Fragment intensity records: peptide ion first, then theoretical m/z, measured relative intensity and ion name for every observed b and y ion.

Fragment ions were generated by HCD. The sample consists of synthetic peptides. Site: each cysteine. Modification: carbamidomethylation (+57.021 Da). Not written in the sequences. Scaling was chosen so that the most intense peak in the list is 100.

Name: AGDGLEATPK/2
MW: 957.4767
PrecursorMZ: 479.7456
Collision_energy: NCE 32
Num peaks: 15
129.066 49 b2
147.113 9 y1
244.093 23 b3
244.166 100 y2
301.114 13 b4
329.692 3 y6²⁺
345.213 25 y3
414.198 3 b5
416.250 21 y4
543.241 3 b6
545.293 78 y5
658.377 20 y6
715.398 51 y7
830.425 36 y8
887.447 37 y9

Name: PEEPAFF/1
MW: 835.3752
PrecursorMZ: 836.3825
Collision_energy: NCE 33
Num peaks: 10
166.086 3 y1
227.103 60 b2
313.155 68 y2
356.145 100 b3
384.192 10 y3
453.198 16 b4
481.245 88 y4
524.235 32 b5
610.287 3 y5
671.304 18 b6

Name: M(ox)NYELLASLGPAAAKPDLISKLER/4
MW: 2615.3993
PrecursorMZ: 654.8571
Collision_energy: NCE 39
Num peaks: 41
175.119 21 y1
249.157 1 y6³⁺
262.086 27 b2
273.174 1 y4²⁺
304.162 4 y2
316.690 4 y5²⁺
325.194 1 y8³⁺
373.232 1 y6²⁺
417.246 11 y3
425.149 23 b3
429.774 3 y7²⁺
487.287 1 y8²⁺
503.631 7 y14³⁺
522.638 5 y15³⁺
535.814 18 y9²⁺
545.341 9 y4
554.192 21 b4
599.861 12 y10²⁺
632.373 32 y5
635.380 4 y11²⁺
667.276 18 b5
670.898 7 y12²⁺
706.417 8 y13²⁺
745.457 10 y6
754.943 11 y14²⁺
780.360 8 b6
783.454 13 y15²⁺
839.996 3 y16²⁺
851.397 4 b7
858.541 22 y7
883.512 4 y17²⁺
919.031 3 y18²⁺
938.429 2 b8
973.568 6 y8
975.573 1 y19²⁺
1070.620 100 y9
1198.715 10 y10
1269.753 9 y11
1340.790 5 y12
1411.827 2 y13
1565.901 1 y15

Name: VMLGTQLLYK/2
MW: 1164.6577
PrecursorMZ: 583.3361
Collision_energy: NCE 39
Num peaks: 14
147.113 38 y1
231.116 100 b2
310.176 75 y2
344.200 6 b3
401.222 12 b4
423.260 57 y3
468.282 35 y8²⁺
536.344 43 y4
664.403 15 y5
743.412 2 b7
765.451 17 y6
822.472 93 y7
935.556 66 y8
1066.597 10 y9

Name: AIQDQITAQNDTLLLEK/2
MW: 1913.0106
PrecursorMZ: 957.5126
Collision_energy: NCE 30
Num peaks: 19
147.113 15 y1
185.128 21 b2
276.155 21 y2
313.187 31 b3
389.239 26 y3
428.214 31 b4
502.324 26 y4
556.273 31 b5
615.408 12 y5
669.357 16 b6
716.455 20 y6
831.482 6 y7
945.525 26 y8
1073.584 25 y9
1144.621 36 y10
1245.668 100 y11
1358.753 29 y12
1486.811 5 y13
1601.838 6 y14

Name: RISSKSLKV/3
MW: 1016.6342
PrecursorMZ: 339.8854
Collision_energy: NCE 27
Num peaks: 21
118.086 46 y1
223.652 6 y4²⁺
246.181 58 y2
270.192 33 b2
286.679 7 b5²⁺
287.700 5 y5²⁺
330.195 25 b6²⁺
331.216 3 y6²⁺
357.224 40 b3
359.265 14 y3
386.737 29 b7²⁺
431.274 1 y8²⁺
444.257 90 b4
446.297 72 y4
450.785 100 b8²⁺
572.352 42 b5
574.392 7 y5
659.383 22 b6
661.424 3 y6
748.456 2 y7
772.468 35 b7

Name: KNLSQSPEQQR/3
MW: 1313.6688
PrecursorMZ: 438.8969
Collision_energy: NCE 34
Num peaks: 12
175.119 24 y1
243.145 3 b2
303.178 15 y2
329.169 60 y5²⁺
356.229 13 b3
372.685 4 y6²⁺
431.236 39 y3
443.261 13 b4
560.279 39 y4
571.320 22 b5
657.331 100 y5
744.363 15 y6

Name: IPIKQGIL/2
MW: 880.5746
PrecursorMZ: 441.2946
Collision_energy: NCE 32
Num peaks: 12
132.102 22 y1
211.144 16 b2
245.186 2 y2
319.205 10 b6²⁺
375.747 2 b7²⁺
384.753 100 y7²⁺
430.266 6 y4
558.361 42 y5
637.403 29 b6
671.445 26 y6
750.487 6 b7
768.498 30 y7

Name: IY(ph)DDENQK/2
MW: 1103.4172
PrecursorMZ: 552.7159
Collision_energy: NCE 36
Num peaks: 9
147.113 100 y1
275.171 26 y2
357.121 63 b2
389.214 22 y3
472.148 21 b3
587.175 32 b4
633.284 20 y5
748.311 58 y6
991.340 77 y7

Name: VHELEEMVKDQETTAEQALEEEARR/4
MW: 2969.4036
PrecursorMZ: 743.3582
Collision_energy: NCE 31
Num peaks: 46
175.119 14 y1
201.632 5 y3²⁺
237.135 100 b2
266.154 4 y4²⁺
330.675 5 y5²⁺
366.177 43 b3
369.177 1 b6²⁺
395.196 1 y6²⁺
402.257 3 y3
451.738 1 y7²⁺
479.261 7 b4
487.257 3 y8²⁺
531.300 3 y4
551.286 9 y9²⁺
557.263 2 b14³⁺
605.792 4 b10²⁺
608.304 7 b5
615.807 5 y10²⁺
651.326 9 y11²⁺
660.342 3 y5
668.659 26 y17³⁺
669.822 1 b11²⁺
701.682 7 y18³⁺
701.850 15 y12²⁺
734.343 4 b12²⁺
737.346 17 b6
745.362 9 y19³⁺
752.374 39 y13²⁺
788.376 10 y20³⁺
789.385 5 y6
816.895 31 y14²⁺
831.391 14 y21³⁺
868.387 22 b7
869.085 25 y22³⁺
880.924 39 y15²⁺
912.099 51 y23³⁺
938.438 66 y16²⁺
957.786 3 y24³⁺
967.455 10 b8
973.506 2 y8
1002.485 38 y17²⁺
1052.019 14 y18²⁺
1101.565 1 y9
1117.540 8 y19²⁺
1182.061 4 y20²⁺
1246.582 4 y21²⁺